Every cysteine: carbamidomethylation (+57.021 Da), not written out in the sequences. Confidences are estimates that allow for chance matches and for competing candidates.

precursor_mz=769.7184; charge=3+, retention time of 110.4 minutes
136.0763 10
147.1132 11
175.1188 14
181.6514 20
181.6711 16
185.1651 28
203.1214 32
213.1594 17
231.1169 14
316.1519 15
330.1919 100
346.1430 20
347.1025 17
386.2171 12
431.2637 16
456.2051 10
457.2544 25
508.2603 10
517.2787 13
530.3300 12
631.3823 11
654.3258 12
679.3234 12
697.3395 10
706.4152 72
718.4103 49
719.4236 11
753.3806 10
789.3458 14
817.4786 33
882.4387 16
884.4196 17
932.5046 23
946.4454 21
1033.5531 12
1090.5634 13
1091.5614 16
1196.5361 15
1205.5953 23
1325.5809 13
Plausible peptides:
- MVDPTSGTITVDGTDVSTVNAVK (99%)
PTMs: none | Chemical formula: C96H163N25O38S | Theoretical neutral mass: 2306.1312 Da | From protein: ABC-type quaternary amine transporter (proV, O69724) | Location: 51-73 | Organism: Mycobacterium tuberculosis | Observed mass: 2306.133 Da | Order not fixed by the main ion series: M1-V2, P4-T8, I9-V11, N20-V22
Labelled peaks:
ion	m/z
y1	147.1132
a2	203.1214
b2	231.1169
int. TVD	316.1519
b3	346.1430
y4	431.2637
y10 2+	517.2787
y5	530.3300
y6	631.3823
y7	718.4103
b8	789.3458
y8	817.4786
b9-H2O	884.4196
y9	932.5046
y10	1033.5531
y11	1090.5634
y11 iso1	1091.5614
y12	1205.5953

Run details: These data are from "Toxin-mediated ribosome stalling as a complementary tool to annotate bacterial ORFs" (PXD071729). Organism of origin: Mycobacterium tuberculosis H37Rv. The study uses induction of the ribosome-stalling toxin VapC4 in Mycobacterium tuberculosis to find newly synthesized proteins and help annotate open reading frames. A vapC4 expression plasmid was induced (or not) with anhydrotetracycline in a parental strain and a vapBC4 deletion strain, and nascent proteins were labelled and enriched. Digest: trypsin. Acquisition instrument: Orbitrap Eclipse.